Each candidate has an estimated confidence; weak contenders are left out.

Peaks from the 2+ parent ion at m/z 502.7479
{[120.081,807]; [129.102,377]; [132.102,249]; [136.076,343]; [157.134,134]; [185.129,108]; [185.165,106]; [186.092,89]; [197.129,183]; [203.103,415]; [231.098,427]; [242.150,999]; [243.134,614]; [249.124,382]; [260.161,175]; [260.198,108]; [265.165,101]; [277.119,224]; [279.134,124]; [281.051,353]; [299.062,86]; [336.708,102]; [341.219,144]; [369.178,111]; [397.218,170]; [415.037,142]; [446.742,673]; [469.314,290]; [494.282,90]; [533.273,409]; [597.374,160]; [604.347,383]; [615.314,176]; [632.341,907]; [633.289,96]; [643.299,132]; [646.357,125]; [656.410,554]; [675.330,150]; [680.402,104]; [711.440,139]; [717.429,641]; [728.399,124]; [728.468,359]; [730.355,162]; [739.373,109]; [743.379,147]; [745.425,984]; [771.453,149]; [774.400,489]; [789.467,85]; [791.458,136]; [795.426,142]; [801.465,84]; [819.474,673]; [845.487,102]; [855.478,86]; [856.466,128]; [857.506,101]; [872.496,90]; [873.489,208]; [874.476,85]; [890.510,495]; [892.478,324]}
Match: TEVFMHQL
Posterior probability: 0.99
Mods: none | Theoretical neutral mass: 1003.4797 Da | Precursor error: +1.5 ppm | Matched intensity: 26% | Protein: DmX-like protein 2 (DMXL2, Q8TDJ6) | Residues: 404-411 | Measured neutral mass: 1003.481 Da
Labelled peaks: 120.081 -> imm F, 132.102 -> y1, 203.103 -> a2, 231.098 -> b2, 242.150 -> y2-H2O, 243.134 -> y2-NH3, 260.161 -> y2, 397.218 -> y3, 675.330 -> y5, 774.400 -> y6

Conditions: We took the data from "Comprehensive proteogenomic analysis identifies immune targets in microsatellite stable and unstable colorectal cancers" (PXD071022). Taxonomy: Homo sapiens. The sample: material: primary tumor tissue (large intestine); clinical group: colorectal adenocarcinoma; extract: HLA class I peptides (W6/32 immunoprecipitation). Digestion: none; peptides measured without protease treatment. What were the spectra measured on? Orbitrap Ascend.